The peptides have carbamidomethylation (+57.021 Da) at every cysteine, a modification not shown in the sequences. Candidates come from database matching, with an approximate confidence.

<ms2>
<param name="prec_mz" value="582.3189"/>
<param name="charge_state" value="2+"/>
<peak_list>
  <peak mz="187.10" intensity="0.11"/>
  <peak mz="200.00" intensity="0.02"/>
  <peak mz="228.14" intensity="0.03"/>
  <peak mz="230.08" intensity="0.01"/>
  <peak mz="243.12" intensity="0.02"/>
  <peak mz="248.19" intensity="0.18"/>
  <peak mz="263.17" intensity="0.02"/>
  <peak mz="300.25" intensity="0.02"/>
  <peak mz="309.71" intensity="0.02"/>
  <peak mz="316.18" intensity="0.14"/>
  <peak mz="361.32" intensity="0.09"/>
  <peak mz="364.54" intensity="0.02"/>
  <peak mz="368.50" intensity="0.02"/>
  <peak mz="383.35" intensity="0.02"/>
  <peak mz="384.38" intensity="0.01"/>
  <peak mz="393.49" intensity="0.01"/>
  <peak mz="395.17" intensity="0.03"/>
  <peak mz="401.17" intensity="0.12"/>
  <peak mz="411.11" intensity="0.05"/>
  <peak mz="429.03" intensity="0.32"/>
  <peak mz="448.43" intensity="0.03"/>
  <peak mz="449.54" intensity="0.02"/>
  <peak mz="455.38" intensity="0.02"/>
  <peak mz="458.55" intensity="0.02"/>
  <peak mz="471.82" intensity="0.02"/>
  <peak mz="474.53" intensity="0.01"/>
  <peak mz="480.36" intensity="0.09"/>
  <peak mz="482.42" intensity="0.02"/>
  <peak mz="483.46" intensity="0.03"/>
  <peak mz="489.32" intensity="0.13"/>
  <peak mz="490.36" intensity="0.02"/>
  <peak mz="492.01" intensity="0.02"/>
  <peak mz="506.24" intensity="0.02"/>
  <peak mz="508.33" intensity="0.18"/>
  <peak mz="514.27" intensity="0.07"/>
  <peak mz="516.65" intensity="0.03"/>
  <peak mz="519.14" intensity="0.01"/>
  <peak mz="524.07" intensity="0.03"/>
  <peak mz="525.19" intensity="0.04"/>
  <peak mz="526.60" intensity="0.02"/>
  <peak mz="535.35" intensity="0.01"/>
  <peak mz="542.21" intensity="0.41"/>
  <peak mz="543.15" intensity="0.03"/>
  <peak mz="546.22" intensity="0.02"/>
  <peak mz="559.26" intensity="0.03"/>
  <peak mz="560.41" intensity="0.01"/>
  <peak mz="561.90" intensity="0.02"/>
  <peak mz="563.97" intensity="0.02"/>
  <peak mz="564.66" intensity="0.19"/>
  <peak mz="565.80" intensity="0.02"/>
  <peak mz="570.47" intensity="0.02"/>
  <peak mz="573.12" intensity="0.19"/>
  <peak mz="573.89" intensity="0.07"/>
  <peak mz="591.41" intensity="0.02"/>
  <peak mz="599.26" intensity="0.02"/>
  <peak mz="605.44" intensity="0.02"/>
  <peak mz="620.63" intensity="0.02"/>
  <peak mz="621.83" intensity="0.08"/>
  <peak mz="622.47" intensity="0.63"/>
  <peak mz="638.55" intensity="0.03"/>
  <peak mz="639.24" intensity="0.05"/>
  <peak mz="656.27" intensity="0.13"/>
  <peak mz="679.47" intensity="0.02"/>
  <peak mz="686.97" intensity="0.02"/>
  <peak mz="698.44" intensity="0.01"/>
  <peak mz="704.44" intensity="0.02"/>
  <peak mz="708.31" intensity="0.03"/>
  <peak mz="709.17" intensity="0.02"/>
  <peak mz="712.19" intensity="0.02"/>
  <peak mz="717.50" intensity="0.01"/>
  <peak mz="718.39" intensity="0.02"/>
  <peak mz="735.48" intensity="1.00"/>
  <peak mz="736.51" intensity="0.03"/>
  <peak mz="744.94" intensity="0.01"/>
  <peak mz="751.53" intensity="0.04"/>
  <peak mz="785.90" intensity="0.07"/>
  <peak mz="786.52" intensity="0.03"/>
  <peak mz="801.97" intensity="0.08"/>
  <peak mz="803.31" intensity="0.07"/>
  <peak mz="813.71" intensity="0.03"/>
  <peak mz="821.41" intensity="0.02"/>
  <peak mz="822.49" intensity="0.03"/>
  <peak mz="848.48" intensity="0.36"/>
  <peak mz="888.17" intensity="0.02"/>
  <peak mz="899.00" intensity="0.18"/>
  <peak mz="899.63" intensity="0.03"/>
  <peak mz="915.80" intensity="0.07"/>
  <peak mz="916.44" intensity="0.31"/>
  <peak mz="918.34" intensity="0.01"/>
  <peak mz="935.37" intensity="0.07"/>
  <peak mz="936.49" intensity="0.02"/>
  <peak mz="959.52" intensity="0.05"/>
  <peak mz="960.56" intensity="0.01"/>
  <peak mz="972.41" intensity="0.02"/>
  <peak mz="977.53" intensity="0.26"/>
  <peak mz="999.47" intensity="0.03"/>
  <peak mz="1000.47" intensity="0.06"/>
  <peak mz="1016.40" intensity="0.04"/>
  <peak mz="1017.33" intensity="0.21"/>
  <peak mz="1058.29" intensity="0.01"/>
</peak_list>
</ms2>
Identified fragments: 187.10: b2 | 248.19: y2 | 316.18: b3 | 361.32: y3 | 401.17: a4 | 411.11: b4-H2O | 429.03: b4 | 480.36: y8-H2O++ | 489.32: y8++ | 508.33: y4 | 514.27: a5 | 542.21: b5 | 543.15: b5 isotope | 573.12: precursor-H2O++ | 622.47: y5 | 639.24: b6-NH3 | 656.27: b6 | 735.48: y6 | 736.51: y6 isotope | 803.31: b7 | 848.48: y7 | 916.44: b8 | 959.52: y8-H2O | 977.53: y8 | 999.47: b9-H2O | 1000.47: b9-NH3 | 1017.33: b9
Peptide call: GEEIINFITK (99%)
Modified residues: none
Molecular formula: C53H86N12O17
Calculated monoisotopic mass: 1162.6234 Da
Error: -0.1 ppm
Backbone bonds with an ion: 8 of 9
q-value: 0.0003
Order not shown by the fragments: G1-E2

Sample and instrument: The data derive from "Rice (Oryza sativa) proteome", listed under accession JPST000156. Organism: Oryza sativa. Conditions of this sample: material: undifferentiated cultured cells; extract: tryptic digest. Enzyme: trypsin. MS used: LTQ Orbitrap. The fragment scans are low resolution (about ±0.5 m/z).